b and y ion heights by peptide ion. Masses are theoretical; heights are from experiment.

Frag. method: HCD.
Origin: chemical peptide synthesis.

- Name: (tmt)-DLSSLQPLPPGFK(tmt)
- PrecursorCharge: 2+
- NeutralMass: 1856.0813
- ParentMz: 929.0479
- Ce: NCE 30
No.;Peak m/z;Abund;assignment
1;345.20;9;b1
2;376.28;12;y1
3;458.28;7;b2
4;523.34;3;y2
5;545.31;9;b3
6;580.37;4;y3
7;632.35;12;b4
8;677.42;13;y4
9;745.43;20;b5
10;774.47;100;y5
11;873.49;65;b6
12;887.56;4;y6
13;970.54;6;b7
14;984.61;41;y7
15;1083.62;35;b8
16;1112.67;4;y8
17;1180.68;1;b9
18;1225.75;2;y9
19;1312.78;2;y10
20;1399.81;2;y11
21;1512.90;1;y12

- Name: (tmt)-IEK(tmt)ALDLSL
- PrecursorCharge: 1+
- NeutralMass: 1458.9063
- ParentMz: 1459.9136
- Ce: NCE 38
No.;Peak m/z;Abund;assignment
1;343.25;15;b1
2;472.30;27;b2
3;829.55;56;b3
4;900.59;38;b4
5;988.62;9;y7
6;1013.68;19;b5
7;1117.67;8;y8
8;1128.70;100;b6
9;1241.79;12;b7
10;1328.82;7;b8

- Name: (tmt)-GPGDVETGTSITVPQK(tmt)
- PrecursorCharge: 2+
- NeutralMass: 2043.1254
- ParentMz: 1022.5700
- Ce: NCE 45
No.;Peak m/z;Abund;assignment
1;287.19;30;b1
2;376.28;44;y1
3;384.24;2;b2
4;441.27;8;b3
5;504.33;11;y2
6;556.29;100;b4
7;601.39;49;y3
8;655.36;17;b5
9;700.46;3;y4
10;784.40;18;b6
11;801.50;1;y5
12;885.45;5;b7
13;942.47;5;b8
14;1043.52;4;b9
15;1130.55;4;b10
16;1243.64;1;b11

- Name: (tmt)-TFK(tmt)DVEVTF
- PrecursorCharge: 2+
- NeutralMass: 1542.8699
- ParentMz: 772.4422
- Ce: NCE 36
No.;Peak m/z;Abund;assignment
1;166.09;4;y1
2;267.13;7;y2
3;331.22;6;b1
4;475.79;83;b4 2+
5;478.29;3;b2
6;525.32;18;b5 2+
7;589.84;100;b6 2+
8;639.38;23;b7 2+
9;689.90;8;b8 2+
10;950.57;6;b4
11;1049.64;2;b5
12;1066.60;1;y7
13;1178.68;6;b6
14;1213.67;2;y8

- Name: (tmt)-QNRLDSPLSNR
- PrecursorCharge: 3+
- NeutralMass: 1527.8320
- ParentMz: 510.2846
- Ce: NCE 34
No.;Peak m/z;Abund;assignment
1;175.12;17;y1
2;289.16;2;y2
3;293.67;8;y5 2+
4;314.69;12;b3 2+
5;358.23;5;b1
6;376.19;5;y3
7;428.75;100;b5 2+
8;472.27;20;b2
9;489.28;6;y4
10;520.79;3;b7 2+
11;577.33;9;b8 2+
12;586.33;20;y5
13;620.85;6;b9 2+
14;673.36;38;y6
15;677.87;8;b10 2+
16;788.39;5;y7
17;901.47;2;y8

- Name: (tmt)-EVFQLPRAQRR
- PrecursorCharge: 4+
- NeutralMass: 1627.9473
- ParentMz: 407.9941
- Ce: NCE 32
No.;Peak m/z;Abund;assignment
1;175.12;40;y1
2;299.52;3;y7 3+
3;331.22;11;y2
4;359.21;63;b1
5;391.23;2;y9 3+
6;392.24;42;y6 2+
7;448.78;24;y7 2+
8;458.28;100;b2
9;459.28;16;y3
10;485.62;4;b10 3+
11;512.81;23;y8 2+
12;530.32;3;y4
13;586.34;22;y9 2+
14;605.35;48;b3
15;635.88;15;y10 2+
16;649.87;2;b9 2+
17;733.41;22;b4

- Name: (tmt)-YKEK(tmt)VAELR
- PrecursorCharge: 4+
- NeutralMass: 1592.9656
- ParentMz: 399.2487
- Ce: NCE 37
No.;Peak m/z;Abund;assignment
1;175.12;78;y1
2;261.17;3;b2 2+
3;288.20;100;y2
4;325.69;17;b3 2+
5;336.55;16;b4 3+
6;393.23;53;b1
7;417.25;29;y3
8;472.81;30;y6 2+
9;488.28;76;y4
10;504.32;33;b4 2+
11;521.33;29;b2
12;537.33;10;y7 2+
13;587.35;26;y5
14;650.37;10;b3

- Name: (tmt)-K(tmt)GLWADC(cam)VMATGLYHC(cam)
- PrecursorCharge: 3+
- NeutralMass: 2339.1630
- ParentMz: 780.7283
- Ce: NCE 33
No.;Peak m/z;Abund;assignment
1;179.05;41;y1
2;316.11;99;y2
3;379.27;14;b3 2+
4;472.31;26;b4 2+
5;479.17;21;y3
6;507.83;12;b5 2+
7;565.34;74;b6 2+
8;592.25;7;y4
9;645.36;74;b7 2+
10;649.28;8;y5
11;694.89;63;b8 2+
12;750.32;11;y6
13;760.41;70;b9 2+
14;795.93;53;b10 2+
15;821.36;11;y7
16;846.45;34;b11 2+
17;874.97;100;b12 2+
18;931.51;38;b13 2+
19;952.40;9;y8
20;1013.04;9;b14 2+
21;1129.68;8;b6